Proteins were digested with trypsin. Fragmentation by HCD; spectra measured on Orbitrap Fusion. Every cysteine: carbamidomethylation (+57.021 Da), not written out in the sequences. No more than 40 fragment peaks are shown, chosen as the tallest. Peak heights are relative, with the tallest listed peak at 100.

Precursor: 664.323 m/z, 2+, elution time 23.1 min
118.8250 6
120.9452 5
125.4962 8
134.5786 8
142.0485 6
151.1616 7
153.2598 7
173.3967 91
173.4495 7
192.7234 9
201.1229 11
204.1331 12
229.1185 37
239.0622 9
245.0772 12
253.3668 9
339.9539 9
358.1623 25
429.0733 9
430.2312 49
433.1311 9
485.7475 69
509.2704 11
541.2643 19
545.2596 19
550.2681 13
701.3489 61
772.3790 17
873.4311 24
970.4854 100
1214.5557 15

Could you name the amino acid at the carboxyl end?
K, lysine.

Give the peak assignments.
y_2 +GK (204.13); y_4 +PE (430.23); y_5 +D (545.26); y_7 +GV (701.35); y_8 +A (772.38); y_9 +T (873.43); y_10 +P (970.49); y_10^2+ (485.75); y_11^2+ +E (550.27); y_12 +D (1214.56); b_2 +LD (229.12); b_3 +E (358.16); y_11-H2O^2+ (541.26); a_2 (201.12); internal DE (245.08)

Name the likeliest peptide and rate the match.
LDEPTAGVDPEGK (prob. 0.99)

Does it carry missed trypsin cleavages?
Zero.

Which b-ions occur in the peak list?
b2 and b3.